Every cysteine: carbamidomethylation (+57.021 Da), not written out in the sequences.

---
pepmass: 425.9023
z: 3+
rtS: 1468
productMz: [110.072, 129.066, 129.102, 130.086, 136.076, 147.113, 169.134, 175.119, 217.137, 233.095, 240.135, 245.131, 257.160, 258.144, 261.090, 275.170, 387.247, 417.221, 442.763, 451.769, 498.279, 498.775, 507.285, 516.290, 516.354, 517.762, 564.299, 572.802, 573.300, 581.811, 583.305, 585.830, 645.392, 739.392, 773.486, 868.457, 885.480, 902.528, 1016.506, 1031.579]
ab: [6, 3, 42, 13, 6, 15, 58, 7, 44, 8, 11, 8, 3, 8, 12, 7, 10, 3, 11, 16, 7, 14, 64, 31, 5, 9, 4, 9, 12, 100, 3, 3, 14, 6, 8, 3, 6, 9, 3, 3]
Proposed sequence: LMEEKEKLQK [0.99]
Monoisotopic mass: 1274.6904 Da
Precursor error: -4.2 ppm
Explained intensity: 75%
Cleavages seen: 8 of 9
Order not fixed by the main ion series: K7-L8
Fragment annotation:
129.102,y1-H2O
130.086,y1-NH3
147.113,y1
217.137,a2
233.095,int ME-CO
245.131,b2
257.160,y2-H2O
258.144,y2-NH3
261.090,int ME
275.170,y2
387.247,y6++
442.763,y7-H2O++
451.769,y7++
507.285,y8-H2O++
516.290,y8++
516.354,y4
572.802,y9-H2O++
573.300,y9-NH3++
581.811,y9++
645.392,y5
773.486,y6
902.528,y7
1031.579,y8

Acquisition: The sample originates from Homo sapiens. Protease used: trypsin. Ions fragmented via HCD.